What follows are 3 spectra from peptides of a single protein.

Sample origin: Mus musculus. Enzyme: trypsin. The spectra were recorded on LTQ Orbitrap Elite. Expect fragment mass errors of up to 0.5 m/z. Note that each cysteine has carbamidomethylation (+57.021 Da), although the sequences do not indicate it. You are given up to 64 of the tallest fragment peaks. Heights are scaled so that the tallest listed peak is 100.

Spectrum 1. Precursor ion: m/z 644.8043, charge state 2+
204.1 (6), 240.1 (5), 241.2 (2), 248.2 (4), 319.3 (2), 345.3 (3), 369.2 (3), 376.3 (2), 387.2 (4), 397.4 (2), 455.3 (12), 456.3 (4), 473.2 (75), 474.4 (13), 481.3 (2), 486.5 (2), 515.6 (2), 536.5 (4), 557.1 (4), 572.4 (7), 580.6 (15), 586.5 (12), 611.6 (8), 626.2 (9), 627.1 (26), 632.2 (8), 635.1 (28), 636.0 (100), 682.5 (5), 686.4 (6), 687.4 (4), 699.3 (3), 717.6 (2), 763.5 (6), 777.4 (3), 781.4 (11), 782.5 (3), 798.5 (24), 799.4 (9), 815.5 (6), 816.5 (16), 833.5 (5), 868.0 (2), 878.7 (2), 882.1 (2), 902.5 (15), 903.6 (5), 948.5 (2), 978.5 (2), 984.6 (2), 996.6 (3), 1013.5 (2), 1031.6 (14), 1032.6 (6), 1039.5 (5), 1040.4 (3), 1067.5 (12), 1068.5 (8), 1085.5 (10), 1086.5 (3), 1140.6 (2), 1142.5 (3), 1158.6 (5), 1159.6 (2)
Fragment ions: y2 +GK (204.1); y3 +D (319.3); y5 +PG (473.2); y6 +V (572.4); y7 +N (686.4); y8 +E (815.5); y9 +S (902.5); y10 +E (1031.6); y11^2+ +K (580.6); b3 +EKE (387.2); b7 (816.5); b10 +PGD (1085.5); y5-H2O (455.3); y10-H2O (1013.5); b2-H2O (240.1); b3-H2O (369.2); b5-NH3 (586.5); b6-H2O (699.3); b10-H2O (1067.5); b7-H2O or y8-NH3 (798.5); precursor-H2O^2+ (636.0); y9 13C (903.6); y10 13C (1032.6); b10 13C (1086.5)
Proposed sequence: EKESENVPGDGK
Probability correct: 0.99

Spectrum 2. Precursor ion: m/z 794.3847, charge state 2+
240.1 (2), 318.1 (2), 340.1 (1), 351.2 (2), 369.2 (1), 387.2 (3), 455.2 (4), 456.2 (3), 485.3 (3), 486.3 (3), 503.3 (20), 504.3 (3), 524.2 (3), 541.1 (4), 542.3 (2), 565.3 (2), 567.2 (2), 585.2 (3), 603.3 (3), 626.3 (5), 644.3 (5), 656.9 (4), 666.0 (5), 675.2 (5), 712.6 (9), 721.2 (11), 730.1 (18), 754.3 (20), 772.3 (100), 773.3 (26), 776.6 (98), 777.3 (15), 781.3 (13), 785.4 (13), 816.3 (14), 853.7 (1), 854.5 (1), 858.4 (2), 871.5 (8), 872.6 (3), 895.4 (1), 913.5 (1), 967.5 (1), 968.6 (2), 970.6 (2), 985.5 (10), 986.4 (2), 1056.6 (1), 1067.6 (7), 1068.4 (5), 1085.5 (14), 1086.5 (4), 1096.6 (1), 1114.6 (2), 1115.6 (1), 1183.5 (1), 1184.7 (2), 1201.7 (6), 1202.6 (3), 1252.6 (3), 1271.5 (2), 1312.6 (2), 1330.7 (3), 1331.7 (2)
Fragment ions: y3 +GNK (318.1); y5 +GK (503.3); y7 +GD (675.2); y8 +P (772.3); y9 +V (871.5); y10 +N (985.5); y12 +SE (1201.7); y13 +E (1330.7); y13^2+ (666.0); y14^2+ +K (730.1); b3 +EKE (387.2); b5 +SE (603.3); b7 +NV (816.3); b10 +PGD (1085.5); y5-H2O (485.3); y5-NH3 (486.3); y8-H2O (754.3); b5-H2O (585.2); b10-H2O (1067.6); b12-H2O (1252.6); b14^2+ or y14-H2O^2+ (721.2); precursor-H2O^2+ (785.4); y5 13C (504.3); y8 13C (773.3); y9 13C (872.6); y10 13C (986.4); b10 13C (1086.5); y12 13C (1202.6); y13 13C (1331.7)
Proposed sequence: EKESENVPGDGKGNK
Probability correct: 0.99

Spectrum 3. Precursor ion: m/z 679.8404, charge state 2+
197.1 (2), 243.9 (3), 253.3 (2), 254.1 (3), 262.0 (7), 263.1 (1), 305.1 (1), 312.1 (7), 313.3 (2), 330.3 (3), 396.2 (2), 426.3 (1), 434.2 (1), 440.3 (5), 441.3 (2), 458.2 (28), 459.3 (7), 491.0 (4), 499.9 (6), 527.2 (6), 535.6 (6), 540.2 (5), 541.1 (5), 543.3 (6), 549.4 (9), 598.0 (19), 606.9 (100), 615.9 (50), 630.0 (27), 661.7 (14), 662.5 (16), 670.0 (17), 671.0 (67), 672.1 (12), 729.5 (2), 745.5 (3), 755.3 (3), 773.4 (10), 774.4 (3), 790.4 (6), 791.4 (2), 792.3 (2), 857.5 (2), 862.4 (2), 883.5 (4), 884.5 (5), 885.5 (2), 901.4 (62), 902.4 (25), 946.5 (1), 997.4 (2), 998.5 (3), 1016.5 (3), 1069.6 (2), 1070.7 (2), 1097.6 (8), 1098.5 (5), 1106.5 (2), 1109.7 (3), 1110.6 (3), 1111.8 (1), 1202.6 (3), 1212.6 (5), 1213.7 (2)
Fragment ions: y2 +DK (262.0); y4 +PV (458.2); y10 (1202.6); b2 +RP (254.1); b4 +CE (543.3); b6 +ET (773.4); b7 +K (901.4); b8 +P (998.5); b9 +V (1097.6); b9^2+ (549.4); b10 +D (1212.6); b10^2+ (606.9); y4-H2O (440.3); b6-H2O (755.3); b7-H2O (883.5); b7-NH3 (884.5); b10-H2O^2+ (598.0); a9 (1069.6); precursor-H2O^2+ (671.0); y4 13C (459.3); b6 13C (774.4); b7-NH3 13C (885.5); b7 13C (902.4); b9 13C (1098.5); b10 13C (1213.7)
Proposed sequence: RPCEETKPVDK
Probability correct: 0.99

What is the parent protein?
E3 ubiquitin-protein ligase RBBP6 (Rbbp6, P97868).